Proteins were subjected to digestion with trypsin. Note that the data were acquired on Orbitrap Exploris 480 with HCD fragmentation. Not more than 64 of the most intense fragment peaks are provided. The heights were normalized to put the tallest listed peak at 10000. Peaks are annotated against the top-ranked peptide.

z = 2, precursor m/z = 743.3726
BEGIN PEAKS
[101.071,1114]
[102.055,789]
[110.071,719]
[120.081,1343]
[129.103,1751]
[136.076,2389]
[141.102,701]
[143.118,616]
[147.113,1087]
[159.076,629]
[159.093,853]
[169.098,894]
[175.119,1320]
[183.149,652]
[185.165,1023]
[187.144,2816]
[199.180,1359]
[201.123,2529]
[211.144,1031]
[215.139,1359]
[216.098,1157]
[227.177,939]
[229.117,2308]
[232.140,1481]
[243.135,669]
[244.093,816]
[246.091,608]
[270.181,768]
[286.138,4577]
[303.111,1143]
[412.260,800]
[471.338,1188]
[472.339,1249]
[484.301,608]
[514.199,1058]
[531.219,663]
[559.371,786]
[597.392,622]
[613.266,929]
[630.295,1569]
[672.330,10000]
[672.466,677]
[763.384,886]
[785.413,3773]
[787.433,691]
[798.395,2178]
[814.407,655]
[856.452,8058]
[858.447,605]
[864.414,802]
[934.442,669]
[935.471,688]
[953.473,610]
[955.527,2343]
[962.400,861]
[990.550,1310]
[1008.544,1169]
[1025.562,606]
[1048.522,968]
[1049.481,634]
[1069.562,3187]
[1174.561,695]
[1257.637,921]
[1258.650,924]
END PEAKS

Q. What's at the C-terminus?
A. R, arginine.

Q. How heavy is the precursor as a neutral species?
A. By the relation M = (m/z − 1.00728) × 2, M is 1484.731 Da.

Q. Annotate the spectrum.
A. 672.330 is y(6), 856.452 is y(8), 286.138 is b(3), 785.413 is y(7), 1069.562 is y(10), 201.123 is a(2), 955.527 is y(9), 229.117 is b(2), 630.295 is b(6), 232.140 is y(2), 175.119 is y(1), 303.111 is int(GMN), 514.199 is b(5)-NH3, 211.144 is int(LP), 613.266 is b(6)-NH3, 1258.650 is y(12) isotope, 1257.637 is y(12), 102.055 is imm(E), 531.219 is b(5), 814.407 is b(8), 183.149 is int(LP-CO), 246.091 is int(MN)

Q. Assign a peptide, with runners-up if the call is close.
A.
1. DLGMNVALPEVDGR - very strong, 99%

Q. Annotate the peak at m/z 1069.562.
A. m/z 1069.562 = y(10); the last 10 residues (NVALPEVDGR), charge 1+.

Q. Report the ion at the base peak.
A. m/z 672.330 is assigned as y(6), that is, the last 6 residues (PEVDGR), charge 1+.

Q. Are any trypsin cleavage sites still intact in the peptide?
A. It has none.